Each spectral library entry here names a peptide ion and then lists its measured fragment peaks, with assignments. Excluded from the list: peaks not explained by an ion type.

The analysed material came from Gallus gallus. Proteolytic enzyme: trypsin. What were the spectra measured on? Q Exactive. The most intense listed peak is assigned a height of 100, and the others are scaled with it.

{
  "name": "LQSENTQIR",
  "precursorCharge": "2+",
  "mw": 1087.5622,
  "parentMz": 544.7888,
  "peak_list": [[112.088, 4, "imm. R-NH3"], [175.118, 39, "y1"], [225.124, 13, "b2-NH3"], [242.150, 19, "b2"], [288.203, 15, "y2"], [301.188, 7, "a3"], [416.259, 3, "y3"], [479.241, 18, "y8-H2O 2+"], [517.310, 7, "y4"], [631.354, 14, "y5"], [760.403, 10, "y6"], [847.427, 100, "y7"], [958.463, 18, "y8-NH3"], [975.480, 7, "y8"]]
}
ID confidence: 99%